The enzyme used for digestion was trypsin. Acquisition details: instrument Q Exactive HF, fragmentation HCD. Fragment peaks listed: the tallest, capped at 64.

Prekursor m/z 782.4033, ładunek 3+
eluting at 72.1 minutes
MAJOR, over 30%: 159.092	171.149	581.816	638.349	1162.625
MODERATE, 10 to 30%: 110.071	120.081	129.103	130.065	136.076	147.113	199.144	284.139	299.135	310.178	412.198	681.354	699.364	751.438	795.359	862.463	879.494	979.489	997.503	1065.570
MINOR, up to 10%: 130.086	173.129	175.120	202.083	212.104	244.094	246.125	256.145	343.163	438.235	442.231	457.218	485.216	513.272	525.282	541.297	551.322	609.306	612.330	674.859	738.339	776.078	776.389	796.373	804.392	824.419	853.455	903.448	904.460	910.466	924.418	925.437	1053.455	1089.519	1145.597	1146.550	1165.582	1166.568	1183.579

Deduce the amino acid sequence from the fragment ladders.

The uncharged mass of the precursor at m/z 782.4033 (3+) is 2344.188 Da.

y series | from C-terminus | start H2O + H+ (19.018):
y1 147.113: +128.095 = K
y2 310.178: +163.065 = Y
y3 438.235: +128.057 = Q
y4 551.322: +113.087 = L/I
y5 638.349: +87.027 = S
y6 751.438: +113.089 = L/I
y7 879.494: +128.056 = Q
y8 1065.570: +186.076 = W
y9 1162.625: +97.055 = P
Subtracting the last y ion from MH+: 1182.57 = an unassigned stretch

b fragments, read from the N-terminus, starting with one proton (1.007):
b2 199.144: +198.137 = a mass that would fit V + V
b? 442.231: +243.087 = possibly D + Q, or E + N, or G + W (order not shown)
b? 541.297: +99.066 = V
b? 612.330: +71.033 = A
b? 699.364: +87.034 = S
b? 910.466: +211.102 = possibly N + P (order not shown)
b? 997.503: +87.037 = S
b? 1183.579: +186.076 = W

Reading, N- to C-terminus: <gap 198.137><gap 243.087>VAS<gap 211.102>SWPWQLSLQYK (unresolved stretches are given as masses). L is written for L/I.

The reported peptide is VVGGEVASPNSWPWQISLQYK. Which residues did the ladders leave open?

The gap of 198.137 is VV, calculated 198.137.
The gap of 243.087 is GGE, calculated 243.086.
The gap of 211.102 is PN, calculated 211.096.
Calculated mass 2344.185 Da; observed 2344.188 Da.

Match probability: 99%
Annotation: y(1)-H2O (129.103), y(1)-NH3 (130.086), imm. Y (136.076), y(1) (147.113), imm. W (159.092), a(2) (171.149), b(2) (199.144), int. NS (202.083), int. PN (212.104), int. GGE (244.094), int. WP-CO (256.145), int. WP (284.139), int. SPN (299.135), y(2) (310.178), int. VGGE (343.163), int. PWQ (412.198), y(3) (438.235), b(5) (442.231), int. PNSW (485.216), int. PWQI (525.282), b(6) (541.297), y(4) (551.322), y(9)²⁺ (581.816), b(7) (612.330), y(5) (638.349), y(10)²⁺ (674.859), b(8)-H2O (681.354), b(8) (699.364), y(6) (751.438), precursor-H2O³⁺ (776.389), y(7)-NH3 (862.463), y(7) (879.494), b(10) (910.466), b(11)-H2O (979.489), b(11) (997.503), y(8) (1065.570), y(9)-NH3 (1145.597), y(9) (1162.625), b(12)-H2O (1165.582), b(12)-NH3 (1166.568), b(12) (1183.579)